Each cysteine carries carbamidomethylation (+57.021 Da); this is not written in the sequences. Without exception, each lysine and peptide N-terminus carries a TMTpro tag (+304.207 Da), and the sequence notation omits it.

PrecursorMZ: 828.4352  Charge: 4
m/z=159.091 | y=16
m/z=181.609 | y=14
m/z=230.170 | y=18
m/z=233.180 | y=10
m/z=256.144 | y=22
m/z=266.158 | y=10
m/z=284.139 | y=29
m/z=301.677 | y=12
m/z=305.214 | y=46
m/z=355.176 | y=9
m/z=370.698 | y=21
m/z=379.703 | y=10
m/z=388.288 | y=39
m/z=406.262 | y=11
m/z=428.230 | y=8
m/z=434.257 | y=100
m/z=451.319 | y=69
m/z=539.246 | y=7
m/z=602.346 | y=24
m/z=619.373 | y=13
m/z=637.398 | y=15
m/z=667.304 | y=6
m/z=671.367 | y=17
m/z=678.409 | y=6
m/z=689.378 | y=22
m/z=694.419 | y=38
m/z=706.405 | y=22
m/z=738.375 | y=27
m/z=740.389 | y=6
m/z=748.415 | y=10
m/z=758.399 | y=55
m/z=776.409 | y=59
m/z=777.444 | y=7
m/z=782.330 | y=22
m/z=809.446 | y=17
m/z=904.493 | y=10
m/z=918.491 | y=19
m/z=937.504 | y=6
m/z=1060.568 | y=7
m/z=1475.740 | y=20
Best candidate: EPASSPWASGEKPPAGSEQDGWK
Est. probability: 90%
Modified residues: only the fixed ones
Monoisotopic mass: 3309.7088 Da
Precursor error: +0.9 ppm
Share of listed intensity explained: 77%
Protein's organism: Homo sapiens
Residues whose order the peaks leave open: P2-A3, P6-K12, P13-E18
Matched peaks:
W immonium: 159.091
internal PW-CO: 256.144
internal PW: 284.139
whole tag: 305.214
internal PWA: 355.176
a1: 406.262
b1: 434.257
y1: 451.319
internal PPAGSE: 539.246
b3: 602.346
internal GEK: 619.373
y2: 637.398
b4-H2O: 671.367
b4: 689.378
y3: 694.419
internal SGEK: 706.405
y11^2: 738.375
a5: 748.415
b5-H2O: 758.399
b5: 776.409
y4: 809.446
b12^2: 918.491
y5: 937.504
y11: 1475.740

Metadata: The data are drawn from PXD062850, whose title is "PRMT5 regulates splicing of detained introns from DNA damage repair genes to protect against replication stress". The sample originates from Homo sapiens. Cleaved with trypsin. Instrument: Orbitrap Eclipse (fragmentation by HCD).